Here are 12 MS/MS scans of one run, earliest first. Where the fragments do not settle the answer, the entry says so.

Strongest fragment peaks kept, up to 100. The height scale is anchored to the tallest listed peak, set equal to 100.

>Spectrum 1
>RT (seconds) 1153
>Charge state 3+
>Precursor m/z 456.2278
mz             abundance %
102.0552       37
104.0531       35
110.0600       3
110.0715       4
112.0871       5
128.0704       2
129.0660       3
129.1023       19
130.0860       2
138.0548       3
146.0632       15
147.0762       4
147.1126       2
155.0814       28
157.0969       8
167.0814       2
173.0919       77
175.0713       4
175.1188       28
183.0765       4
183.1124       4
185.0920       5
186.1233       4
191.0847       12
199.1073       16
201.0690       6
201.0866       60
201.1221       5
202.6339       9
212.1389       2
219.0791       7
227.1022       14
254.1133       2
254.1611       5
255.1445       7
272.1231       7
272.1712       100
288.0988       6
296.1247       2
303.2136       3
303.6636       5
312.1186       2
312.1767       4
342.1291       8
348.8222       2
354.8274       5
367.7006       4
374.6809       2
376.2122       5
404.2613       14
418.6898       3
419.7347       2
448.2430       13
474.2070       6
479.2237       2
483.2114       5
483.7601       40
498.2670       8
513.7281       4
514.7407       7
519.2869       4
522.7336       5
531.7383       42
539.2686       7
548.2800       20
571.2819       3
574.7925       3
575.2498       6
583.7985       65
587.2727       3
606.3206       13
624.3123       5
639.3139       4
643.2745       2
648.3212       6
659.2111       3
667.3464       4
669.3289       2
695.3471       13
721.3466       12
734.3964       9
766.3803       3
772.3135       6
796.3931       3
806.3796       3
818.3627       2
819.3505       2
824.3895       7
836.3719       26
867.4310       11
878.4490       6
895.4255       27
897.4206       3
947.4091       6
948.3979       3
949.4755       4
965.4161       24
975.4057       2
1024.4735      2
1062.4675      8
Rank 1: not identified

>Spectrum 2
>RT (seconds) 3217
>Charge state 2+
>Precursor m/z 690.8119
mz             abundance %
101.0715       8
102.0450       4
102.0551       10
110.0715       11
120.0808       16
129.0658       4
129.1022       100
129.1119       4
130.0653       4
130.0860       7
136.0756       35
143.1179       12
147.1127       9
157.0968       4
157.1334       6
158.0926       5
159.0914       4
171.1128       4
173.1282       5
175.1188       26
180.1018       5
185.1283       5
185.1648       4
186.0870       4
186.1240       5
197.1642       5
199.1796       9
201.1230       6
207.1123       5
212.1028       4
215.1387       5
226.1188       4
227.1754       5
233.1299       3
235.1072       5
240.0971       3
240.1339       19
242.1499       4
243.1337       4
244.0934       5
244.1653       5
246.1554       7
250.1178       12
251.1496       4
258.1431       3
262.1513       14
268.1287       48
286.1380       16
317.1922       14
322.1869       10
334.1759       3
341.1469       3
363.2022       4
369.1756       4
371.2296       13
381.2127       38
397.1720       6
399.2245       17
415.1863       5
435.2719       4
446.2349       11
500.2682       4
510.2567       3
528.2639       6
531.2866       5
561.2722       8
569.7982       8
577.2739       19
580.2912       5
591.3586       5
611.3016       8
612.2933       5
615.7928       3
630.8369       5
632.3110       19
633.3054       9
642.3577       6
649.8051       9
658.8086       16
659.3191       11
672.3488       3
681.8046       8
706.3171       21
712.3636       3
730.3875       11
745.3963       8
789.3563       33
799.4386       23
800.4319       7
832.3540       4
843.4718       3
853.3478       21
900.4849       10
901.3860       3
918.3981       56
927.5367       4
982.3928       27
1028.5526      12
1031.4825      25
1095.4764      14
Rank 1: (+27.99)-EKLEM(+15.99)EMEAAR [85%]
Modified residues: formylation on the N-terminus and oxidation on M5 | Intensity explained: 45% | Residues the ladder does not order: none
Peak annotations:
* 175.12 = y1
* 246.16 = y2
* 317.19 = y3
* 446.23 = y4
* 577.27 = y5
* 706.32 = y6
* 853.35 = y7
* 982.39 = y8
* 1095.48 = y9
* 612.29 = y10 2+
* 286.14 = b2
* 399.22 = b3
* 528.26 = b4
* 158.09 = y1-NH3
* 789.36 = y7-CH4SO
* 918.40 = y8-CH4SO
* 1031.48 = y9-CH4SO
* 580.29 = y10-CH4SO 2+
* 268.13 = b2-H2O
* 381.21 = b3-H2O
* 510.26 = b4-H2O
* 611.30 = b5-CH4SO
* 258.14 = a2
* 371.23 = a3
* 500.27 = a4
* 658.81 = precursor-CH4SO 2+
* 681.80 = precursor-H2O 2+
* 102.06 = immonium E
* 129.11 = immonium R

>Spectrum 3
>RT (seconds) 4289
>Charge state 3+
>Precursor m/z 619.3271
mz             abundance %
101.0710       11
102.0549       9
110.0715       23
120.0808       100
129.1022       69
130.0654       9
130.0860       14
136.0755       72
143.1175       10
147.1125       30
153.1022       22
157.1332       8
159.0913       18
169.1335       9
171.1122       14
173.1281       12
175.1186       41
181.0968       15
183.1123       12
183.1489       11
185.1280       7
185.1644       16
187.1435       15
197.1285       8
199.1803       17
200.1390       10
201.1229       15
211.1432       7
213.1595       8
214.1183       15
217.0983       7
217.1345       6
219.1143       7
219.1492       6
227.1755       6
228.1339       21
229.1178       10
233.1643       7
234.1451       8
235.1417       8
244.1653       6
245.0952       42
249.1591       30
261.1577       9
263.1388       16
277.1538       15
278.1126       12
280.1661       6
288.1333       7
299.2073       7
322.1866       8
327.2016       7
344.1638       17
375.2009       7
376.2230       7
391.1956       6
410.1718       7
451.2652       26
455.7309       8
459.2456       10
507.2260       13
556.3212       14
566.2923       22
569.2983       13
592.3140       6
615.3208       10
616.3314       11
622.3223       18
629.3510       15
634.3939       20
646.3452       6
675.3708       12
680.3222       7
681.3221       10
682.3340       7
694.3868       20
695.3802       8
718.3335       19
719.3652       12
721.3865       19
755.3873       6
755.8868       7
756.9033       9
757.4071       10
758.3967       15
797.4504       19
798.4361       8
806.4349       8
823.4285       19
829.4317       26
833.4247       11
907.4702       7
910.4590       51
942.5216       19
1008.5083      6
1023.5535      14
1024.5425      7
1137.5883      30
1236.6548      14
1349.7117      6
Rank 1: PM(+15.99)VYLVNLSEKDYIR [99%]
Modified residues: oxidation on M2 | Intensity explained: 34% | Residues the ladder does not order: P1-M2, Y13-I14
Peak annotations:
* 175.12 = y1
* 451.27 = y3
* 566.29 = y4
* 694.39 = y5
* 823.43 = y6
* 910.46 = y7
* 455.73 = y7 2+
* 1023.55 = y8
* 1137.59 = y9
* 569.30 = y9 2+
* 1236.65 = y10
* 675.37 = y11 2+
* 756.90 = y12 2+
* 806.43 = y13 2+
* 245.10 = b2
* 344.16 = b3
* 507.23 = b4
* 833.42 = b7
* 181.10 = b2-CH4SO
* 280.17 = b3-CH4SO
* 217.10 = a2
* 327.20 = int LVN
* 376.22 = int VYL
* 410.17 = int M(+15.99)VY
* 102.05 = immonium E
* 136.08 = immonium Y
* 757.41 = y12 2+ iso1

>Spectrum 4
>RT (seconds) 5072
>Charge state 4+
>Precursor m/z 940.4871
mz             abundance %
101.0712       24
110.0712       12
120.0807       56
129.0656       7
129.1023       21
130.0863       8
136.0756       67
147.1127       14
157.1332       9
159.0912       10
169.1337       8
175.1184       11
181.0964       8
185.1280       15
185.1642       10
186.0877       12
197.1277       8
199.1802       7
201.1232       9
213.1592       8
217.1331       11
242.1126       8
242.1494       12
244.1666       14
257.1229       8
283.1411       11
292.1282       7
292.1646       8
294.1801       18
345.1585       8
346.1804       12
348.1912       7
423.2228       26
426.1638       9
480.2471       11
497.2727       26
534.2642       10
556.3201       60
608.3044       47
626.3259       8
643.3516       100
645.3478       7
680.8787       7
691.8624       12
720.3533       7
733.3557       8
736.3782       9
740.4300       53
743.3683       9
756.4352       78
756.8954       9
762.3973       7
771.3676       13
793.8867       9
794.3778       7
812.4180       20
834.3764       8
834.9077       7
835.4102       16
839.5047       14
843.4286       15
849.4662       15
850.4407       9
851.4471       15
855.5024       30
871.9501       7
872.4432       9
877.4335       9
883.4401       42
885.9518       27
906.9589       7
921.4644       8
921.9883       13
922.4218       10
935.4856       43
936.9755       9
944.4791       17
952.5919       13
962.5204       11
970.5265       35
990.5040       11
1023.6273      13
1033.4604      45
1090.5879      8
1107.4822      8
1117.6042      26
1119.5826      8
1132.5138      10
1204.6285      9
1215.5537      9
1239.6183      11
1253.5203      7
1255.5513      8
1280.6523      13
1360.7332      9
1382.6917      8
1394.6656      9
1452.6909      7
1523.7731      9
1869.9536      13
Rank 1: no peptide assigned

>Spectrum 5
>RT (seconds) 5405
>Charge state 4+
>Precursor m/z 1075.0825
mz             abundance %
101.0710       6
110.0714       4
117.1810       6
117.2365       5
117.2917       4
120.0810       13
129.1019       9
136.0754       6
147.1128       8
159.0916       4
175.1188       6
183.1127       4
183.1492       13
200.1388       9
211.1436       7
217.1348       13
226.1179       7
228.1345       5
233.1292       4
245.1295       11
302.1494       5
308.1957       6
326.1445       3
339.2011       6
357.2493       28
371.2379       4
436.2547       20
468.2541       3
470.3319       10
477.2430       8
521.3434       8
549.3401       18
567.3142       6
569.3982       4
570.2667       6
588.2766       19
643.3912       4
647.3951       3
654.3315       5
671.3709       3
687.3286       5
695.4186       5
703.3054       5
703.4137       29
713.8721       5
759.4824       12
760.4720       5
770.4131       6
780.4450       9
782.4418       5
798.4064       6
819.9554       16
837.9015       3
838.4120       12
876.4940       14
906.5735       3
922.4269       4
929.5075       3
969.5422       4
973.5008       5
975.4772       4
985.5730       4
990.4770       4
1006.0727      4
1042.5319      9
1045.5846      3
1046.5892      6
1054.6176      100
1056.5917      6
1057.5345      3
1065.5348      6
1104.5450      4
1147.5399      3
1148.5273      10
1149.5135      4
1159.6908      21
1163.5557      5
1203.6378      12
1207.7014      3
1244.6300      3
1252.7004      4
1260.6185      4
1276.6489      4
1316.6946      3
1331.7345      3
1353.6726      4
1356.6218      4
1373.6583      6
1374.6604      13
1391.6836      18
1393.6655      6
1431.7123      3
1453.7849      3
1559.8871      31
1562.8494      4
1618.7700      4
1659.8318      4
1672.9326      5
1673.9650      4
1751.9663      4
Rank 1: QVDKLSSSFGNLDPFGTGQPLPPLQIPQQTAQHSIVLPLK via the M+1 peak [70%]; or QVDKLSSSFGNLDPFGTGQ(+0.98)PLPPLQIPQQTAQHSIVLPLK [20%]
Peak annotations, taking the likeliest candidate:
* 147.11 = y1
* 357.25 = y3
* 470.33 = y4
* 569.40 = y5
* 906.57 = y8
* 1559.89 = y14
* 780.45 = y14 2+
* 1006.07 = y18 2+
* 1054.62 = y19 2+
* 703.41 = y19 3+
* 1159.69 = y21 2+
* 228.13 = b2
* 671.37 = b6
* 1163.56 = b11
* 1276.65 = b12
* 1391.68 = b13
* 129.10 = y1-H2O
* 567.31 = b5-NH3
* 975.48 = b9-NH3
* 1373.66 = b13-H2O
* 1374.66 = b13-NH3
* 687.33 = b13-H2O 2+
* 1618.77 = b15-NH3
* 837.90 = b16-H2O 2+
* 838.41 = b16-NH3 2+
* 101.07 = a1
* 200.14 = a2
* 183.15 = int PL-CO
* 211.14 = int PL
* 217.13 = int PF-CO
* 226.12 = int QP
* 245.13 = int PF
* 302.15 = int PFG
* 308.20 = int PLP
* 339.20 = int QPL
* 436.25 = int QPLP
* 549.34 = int PPLQI
* 588.28 = int PFGTGQ
* 110.07 = immonium H
* 120.08 = immonium F

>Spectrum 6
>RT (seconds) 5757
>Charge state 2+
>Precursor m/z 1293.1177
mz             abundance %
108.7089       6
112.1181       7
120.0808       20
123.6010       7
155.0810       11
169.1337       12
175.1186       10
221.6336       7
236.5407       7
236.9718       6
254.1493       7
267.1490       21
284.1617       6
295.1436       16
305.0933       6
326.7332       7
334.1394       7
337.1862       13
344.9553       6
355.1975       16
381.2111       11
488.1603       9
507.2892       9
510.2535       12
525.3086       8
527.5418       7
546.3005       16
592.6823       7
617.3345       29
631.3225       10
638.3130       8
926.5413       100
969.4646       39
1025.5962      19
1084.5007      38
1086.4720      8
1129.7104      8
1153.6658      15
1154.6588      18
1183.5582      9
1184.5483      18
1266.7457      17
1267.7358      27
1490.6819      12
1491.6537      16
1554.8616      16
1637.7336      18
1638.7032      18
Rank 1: FFEGPVTGIFSGYVN(+0.98)SMLQEYAK [90%]
Modified residues: deamidation on N15 | Intensity explained: 32% | Residues the ladder does not order: E3-I9, S11-Y13, S16-L18, Y21-K23
Peak annotations:
* 381.21 = y3
* 510.25 = y4
* 638.31 = y5
* 969.46 = y8
* 1084.50 = y9
* 1183.56 = y10
* 1490.68 = y13
* 1637.73 = y14
* 295.14 = b2
* 267.15 = a2
* 254.15 = int GPV
* 334.14 = int FEG
* 355.20 = int GPVT
* 120.08 = immonium F

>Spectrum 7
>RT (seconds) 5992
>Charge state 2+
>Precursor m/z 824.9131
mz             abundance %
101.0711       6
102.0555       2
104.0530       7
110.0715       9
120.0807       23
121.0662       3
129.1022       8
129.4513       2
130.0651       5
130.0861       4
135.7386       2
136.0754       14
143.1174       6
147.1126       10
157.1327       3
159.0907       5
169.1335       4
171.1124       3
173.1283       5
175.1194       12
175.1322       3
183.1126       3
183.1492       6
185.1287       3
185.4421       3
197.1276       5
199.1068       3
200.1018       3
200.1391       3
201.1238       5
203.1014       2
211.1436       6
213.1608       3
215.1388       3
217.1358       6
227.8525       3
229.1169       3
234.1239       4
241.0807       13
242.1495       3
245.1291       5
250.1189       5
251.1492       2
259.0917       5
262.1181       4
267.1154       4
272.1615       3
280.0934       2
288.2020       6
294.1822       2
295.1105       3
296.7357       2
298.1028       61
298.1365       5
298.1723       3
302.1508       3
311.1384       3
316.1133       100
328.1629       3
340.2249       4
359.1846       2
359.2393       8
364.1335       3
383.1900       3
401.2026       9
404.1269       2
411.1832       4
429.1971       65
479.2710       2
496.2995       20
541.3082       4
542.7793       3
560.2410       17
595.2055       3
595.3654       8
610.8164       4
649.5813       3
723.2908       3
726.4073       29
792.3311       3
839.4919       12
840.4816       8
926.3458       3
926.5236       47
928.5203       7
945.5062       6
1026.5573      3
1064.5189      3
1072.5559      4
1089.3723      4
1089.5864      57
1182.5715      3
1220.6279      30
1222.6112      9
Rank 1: (+27.99)-ETGLMYSIMVHALR [90%]
Modified residues: formylation on the N-terminus | Intensity explained: 72% | Residues the ladder does not order: E1-T2
Peak annotations:
* 175.12 = y1
* 288.20 = y2
* 359.24 = y3
* 496.30 = y4
* 595.37 = y5
* 726.41 = y6
* 839.49 = y7
* 926.52 = y8
* 1089.59 = y9
* 1220.63 = y10
* 610.82 = y10 2+
* 259.09 = b2
* 316.11 = b3
* 429.20 = b4
* 560.24 = b5
* 479.27 = y4-NH3
* 1072.56 = y9-NH3
* 241.08 = b2-H2O
* 298.10 = b3-H2O
* 411.18 = b4-H2O
* 401.20 = a4
* 143.12 = int GL-CO
* 157.13 = int AL-CO
* 171.11 = int GL
* 173.13 = int SI-CO
* 183.11 = int SI-H2O
* 185.13 = int AL
* 201.12 = int SI
* 217.14 = int LM-CO
* 245.13 = int LM
* 267.12 = int MY-CO
* 272.16 = int TGL
* 295.11 = int MY
* 302.15 = int GLM
* 102.06 = immonium E
* 104.05 = immonium M
* 110.07 = immonium H
* 136.08 = immonium Y

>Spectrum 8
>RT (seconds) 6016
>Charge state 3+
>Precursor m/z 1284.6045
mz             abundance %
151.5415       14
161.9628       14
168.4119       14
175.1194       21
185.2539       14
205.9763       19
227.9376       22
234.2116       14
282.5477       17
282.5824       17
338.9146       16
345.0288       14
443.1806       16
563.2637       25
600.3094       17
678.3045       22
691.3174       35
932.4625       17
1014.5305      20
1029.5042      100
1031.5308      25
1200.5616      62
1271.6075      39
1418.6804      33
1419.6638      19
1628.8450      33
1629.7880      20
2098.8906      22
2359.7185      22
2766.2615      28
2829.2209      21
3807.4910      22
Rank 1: SMMQSLSQNPDLAAQMM(+15.99)LNNPLFAGNPQLQEQMR via the M+2 peak [35%]; or SMMQSLSQNPDLAAQM(+15.99)MLNNPLFAGNPQLQEQMR via the M+2 peak [30%]; or SMM(+15.99)QSLSQNPDLAAQMMLNNPLFAGNPQLQEQMR via the M+2 peak [10%]; or SM(+15.99)MQSLSQNPDLAAQMMLNNPLFAGNPQLQEQMR via the M+2 peak [5%]
Peak annotations, taking the likeliest candidate:
* 175.12 = y1
* 563.26 = y4
* 691.32 = y5
* 932.46 = y7
* 1029.50 = y8
* 1200.56 = y10
* 1271.61 = y11
* 1418.68 = y12
* 1628.85 = y14
* 678.30 = b6
* 600.31 = int PLFAGN

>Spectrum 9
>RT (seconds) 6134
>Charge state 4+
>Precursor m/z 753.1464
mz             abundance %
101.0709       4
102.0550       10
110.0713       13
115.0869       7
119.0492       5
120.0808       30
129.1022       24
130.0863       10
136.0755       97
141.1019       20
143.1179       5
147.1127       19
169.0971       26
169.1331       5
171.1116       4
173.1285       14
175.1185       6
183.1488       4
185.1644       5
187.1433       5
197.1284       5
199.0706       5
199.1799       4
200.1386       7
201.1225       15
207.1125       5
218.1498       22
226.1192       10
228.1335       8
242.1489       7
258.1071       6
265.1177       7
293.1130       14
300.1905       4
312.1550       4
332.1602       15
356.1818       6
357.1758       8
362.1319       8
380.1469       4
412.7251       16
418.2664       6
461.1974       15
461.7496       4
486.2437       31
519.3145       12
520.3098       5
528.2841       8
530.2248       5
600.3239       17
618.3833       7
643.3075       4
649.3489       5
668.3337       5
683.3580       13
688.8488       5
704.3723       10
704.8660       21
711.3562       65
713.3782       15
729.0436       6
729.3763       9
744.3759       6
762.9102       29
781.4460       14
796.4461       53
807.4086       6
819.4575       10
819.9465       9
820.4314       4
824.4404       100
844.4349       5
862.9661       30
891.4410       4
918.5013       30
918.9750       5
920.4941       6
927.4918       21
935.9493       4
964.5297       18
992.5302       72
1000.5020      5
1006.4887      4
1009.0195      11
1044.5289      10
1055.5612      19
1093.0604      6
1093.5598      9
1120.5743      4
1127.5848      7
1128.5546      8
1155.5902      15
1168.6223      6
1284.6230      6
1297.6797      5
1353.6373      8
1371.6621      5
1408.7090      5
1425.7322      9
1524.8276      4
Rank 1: no peptide assigned

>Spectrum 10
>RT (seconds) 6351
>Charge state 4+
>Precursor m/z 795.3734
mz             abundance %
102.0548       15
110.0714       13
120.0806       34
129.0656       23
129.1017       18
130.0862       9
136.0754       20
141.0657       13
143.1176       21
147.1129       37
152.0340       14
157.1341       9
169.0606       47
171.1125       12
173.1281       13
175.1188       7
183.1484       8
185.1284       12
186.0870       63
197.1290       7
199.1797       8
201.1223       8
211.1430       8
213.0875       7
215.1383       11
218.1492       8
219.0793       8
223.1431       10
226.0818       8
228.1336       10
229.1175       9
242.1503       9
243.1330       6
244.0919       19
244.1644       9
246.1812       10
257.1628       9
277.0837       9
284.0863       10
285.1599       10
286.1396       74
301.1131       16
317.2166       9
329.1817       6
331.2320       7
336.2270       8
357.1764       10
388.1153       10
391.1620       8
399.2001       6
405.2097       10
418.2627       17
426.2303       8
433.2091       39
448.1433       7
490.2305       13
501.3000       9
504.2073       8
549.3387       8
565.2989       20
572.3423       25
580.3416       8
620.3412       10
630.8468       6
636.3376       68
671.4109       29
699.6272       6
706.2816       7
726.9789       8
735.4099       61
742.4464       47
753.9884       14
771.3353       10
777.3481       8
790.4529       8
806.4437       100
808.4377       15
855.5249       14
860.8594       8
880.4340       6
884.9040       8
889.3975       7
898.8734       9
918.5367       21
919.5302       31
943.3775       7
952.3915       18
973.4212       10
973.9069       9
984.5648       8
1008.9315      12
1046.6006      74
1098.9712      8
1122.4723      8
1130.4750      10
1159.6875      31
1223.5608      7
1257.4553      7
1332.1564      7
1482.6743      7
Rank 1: GQDMETEAHQNKLEEM(+31.99)INELAVAM(+15.99)TAVK [70%]; or GQDM(+31.99)ETEAHQNKLEEMINELAVAM(+15.99)TAVK [15%]
Peak annotations, taking the likeliest candidate:
* 147.11 = y1
* 246.18 = y2
* 317.22 = y3
* 418.26 = y4
* 565.30 = y5
* 636.34 = y6
* 735.41 = y7
* 806.44 = y8
* 919.53 = y9
* 186.09 = b2
* 301.11 = b3
* 1482.67 = b13
* 952.39 = b16 2+
* 1008.93 = b17 2+
* 1130.48 = b19 2+
* 753.99 = b19 3+
* 129.10 = y1-H2O
* 130.09 = y1-NH3
* 201.12 = y4-NH3 2+
* 501.30 = y5-CH4SO
* 572.34 = y6-CH4SO
* 671.41 = y7-CH4SO
* 742.45 = y8-CH4SO
* 855.52 = y9-CH4SO
* 984.56 = y10-CH4SO
* 169.06 = b2-NH3
* 284.09 = b3-NH3
* 943.38 = b16-H2O 2+
* 242.15 = int AVA
* 357.18 = int INE
* 391.16 = int M(+31.99)IN
* 102.05 = immonium E
* 110.07 = immonium H

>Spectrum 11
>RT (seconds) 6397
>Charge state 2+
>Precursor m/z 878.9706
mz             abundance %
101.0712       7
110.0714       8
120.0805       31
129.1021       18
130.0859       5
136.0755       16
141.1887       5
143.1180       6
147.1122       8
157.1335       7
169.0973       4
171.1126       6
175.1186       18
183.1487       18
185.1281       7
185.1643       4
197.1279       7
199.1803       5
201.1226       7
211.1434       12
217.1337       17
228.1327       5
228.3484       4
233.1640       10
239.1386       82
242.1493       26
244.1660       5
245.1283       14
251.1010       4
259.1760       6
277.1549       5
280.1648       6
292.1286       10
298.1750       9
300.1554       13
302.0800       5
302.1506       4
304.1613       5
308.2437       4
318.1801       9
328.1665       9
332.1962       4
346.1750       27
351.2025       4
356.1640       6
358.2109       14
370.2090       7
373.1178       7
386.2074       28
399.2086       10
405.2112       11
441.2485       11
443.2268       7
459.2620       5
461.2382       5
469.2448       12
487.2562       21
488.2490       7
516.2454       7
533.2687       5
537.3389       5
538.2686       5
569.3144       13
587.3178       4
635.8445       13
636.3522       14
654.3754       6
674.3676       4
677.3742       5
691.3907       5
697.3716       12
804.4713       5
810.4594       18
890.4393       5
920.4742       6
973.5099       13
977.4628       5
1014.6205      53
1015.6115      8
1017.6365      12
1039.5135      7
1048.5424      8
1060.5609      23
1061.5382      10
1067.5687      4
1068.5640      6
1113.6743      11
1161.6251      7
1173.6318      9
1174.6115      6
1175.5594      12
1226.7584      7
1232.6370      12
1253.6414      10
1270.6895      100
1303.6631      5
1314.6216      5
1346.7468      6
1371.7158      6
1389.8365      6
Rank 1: (+27.99)-LPFTPLSYIQGLSHR [75%]
Peak annotations:
* 175.12 = y1
* 399.21 = y3
* 569.31 = y5
* 697.37 = y6
* 810.46 = y7
* 973.51 = y8
* 1173.63 = y10
* 587.32 = y10 2+
* 1270.69 = y11
* 635.84 = y11 2+
* 1371.72 = y12
* 239.14 = b2
* 386.21 = b3
* 487.26 = b4
* 1060.56 = b9
* 1253.64 = y11-NH3
* 677.37 = y12-H2O 2+
* 469.24 = b4-H2O
* 211.14 = a2
* 358.21 = a3
* 459.26 = a4
* 143.12 = int GL-CO
* 171.11 = int GL
* 201.12 = int LS
* 217.13 = int PF-CO
* 242.15 = int IQ
* 245.13 = int PF
* 251.10 = int SY
* 277.15 = int YI
* 280.16 = int PLS-H2O
* 298.18 = int PLS
* 328.17 = int PFT-H2O
* 346.18 = int PFT
* 405.21 = int YIQ
* 443.23 = int PFTP
* 461.24 = int PLSY
* 101.07 = immonium Q
* 110.07 = immonium H
* 120.08 = immonium F
* 136.08 = immonium Y
* 636.35 = y11 2+ iso1

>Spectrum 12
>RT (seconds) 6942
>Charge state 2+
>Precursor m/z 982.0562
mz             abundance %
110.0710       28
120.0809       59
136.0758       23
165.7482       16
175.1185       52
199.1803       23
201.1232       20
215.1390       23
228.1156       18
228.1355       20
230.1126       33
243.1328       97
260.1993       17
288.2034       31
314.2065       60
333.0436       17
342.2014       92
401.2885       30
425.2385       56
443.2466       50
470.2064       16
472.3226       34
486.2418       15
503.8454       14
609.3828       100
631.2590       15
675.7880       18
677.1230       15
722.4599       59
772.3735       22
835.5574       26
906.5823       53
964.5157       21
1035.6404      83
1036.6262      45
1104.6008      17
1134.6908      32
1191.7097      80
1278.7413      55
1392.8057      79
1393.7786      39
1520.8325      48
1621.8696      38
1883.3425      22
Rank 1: (+27.99)-TLVTQNSGVEALIHAILR [90%]
Modified residues: formylation on the N-terminus | Intensity explained: 75% | Residues the ladder does not order: T1-L2
Peak annotations:
* 175.12 = y1
* 288.20 = y2
* 401.29 = y3
* 472.32 = y4
* 609.38 = y5
* 722.46 = y6
* 835.56 = y7
* 906.58 = y8
* 1035.64 = y9
* 1134.69 = y10
* 1191.71 = y11
* 1278.74 = y12
* 1392.81 = y13
* 1520.83 = y14
* 1621.87 = y15
* 243.13 = b2
* 342.20 = b3
* 443.25 = b4
* 772.37 = b7
* 425.24 = b4-H2O
* 215.14 = a2
* 314.21 = a3
* 201.12 = int VT
* 230.11 = int TQ
* 110.07 = immonium H

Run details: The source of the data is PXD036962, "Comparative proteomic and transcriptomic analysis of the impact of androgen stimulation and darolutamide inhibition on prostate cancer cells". Taxon: Homo sapiens. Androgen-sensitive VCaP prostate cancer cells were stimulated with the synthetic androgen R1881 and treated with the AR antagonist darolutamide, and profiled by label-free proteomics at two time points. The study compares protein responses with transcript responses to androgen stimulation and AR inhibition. The sample: strain: VCaP; material: prostate cancer cell line. Digestion protease: trypsin. Tandem mass spectra were obtained on Q Exactive Plus by means of HCD fragmentation.